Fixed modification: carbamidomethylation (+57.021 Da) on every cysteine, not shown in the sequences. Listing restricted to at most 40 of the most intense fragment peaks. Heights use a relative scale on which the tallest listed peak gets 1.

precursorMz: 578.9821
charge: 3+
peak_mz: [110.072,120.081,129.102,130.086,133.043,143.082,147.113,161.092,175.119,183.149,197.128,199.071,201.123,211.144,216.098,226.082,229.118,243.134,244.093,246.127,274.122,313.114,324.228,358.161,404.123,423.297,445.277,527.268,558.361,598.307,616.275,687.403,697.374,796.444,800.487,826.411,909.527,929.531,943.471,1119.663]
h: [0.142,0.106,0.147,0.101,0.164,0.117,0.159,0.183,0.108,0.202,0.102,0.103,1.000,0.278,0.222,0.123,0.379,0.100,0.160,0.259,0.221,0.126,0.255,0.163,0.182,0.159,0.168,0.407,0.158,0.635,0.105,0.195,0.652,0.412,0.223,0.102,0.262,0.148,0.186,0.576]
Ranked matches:
1. NECIVPLLVVAGAHSR (prob. 0.99)
Modifications: only the fixed ones | Formula: C75H127N23O22S | Theoretical neutral mass: 1733.9247 Da | Matched intensity: 60% | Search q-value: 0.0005
Interpreted peaks: 697.37 = y7+, 598.31 = y6+, 1119.66 = y11+, 796.44 = y8+, 527.27 = y5+, 211.14 = internal PL, 909.53 = y9+, 246.13 = internal CI-CO, 324.23 = internal PLL, 216.10 = a2+, 274.12 = internal CI, 183.15 = internal PL-CO, 404.12 = b3+, 133.04 = C(cam) immonium, 244.09 = b2+, 423.30 = internal IVPL, 110.07 = H immonium, 226.08 = b2-H2O+, 175.12 = y1+, 616.28 = b5+, 826.41 = b7+, 197.13 = internal VP

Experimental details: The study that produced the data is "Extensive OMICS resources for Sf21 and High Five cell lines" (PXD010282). Species in the dataset: Spodoptera frugiperda and Trichoplusia ni. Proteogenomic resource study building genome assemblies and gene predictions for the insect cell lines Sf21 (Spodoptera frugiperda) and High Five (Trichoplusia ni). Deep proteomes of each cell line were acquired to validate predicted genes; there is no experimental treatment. Sample details: strain: Sf21; material: cells; extract: tryptic peptides, high pH reversed-phase prefractionated; method: MaxQuant Andromeda peak list, HCD FTMS. Digestion enzyme: trypsin. Peaks come from MaxQuant's processed lists, in which most multiply charged fragments are given as 1+.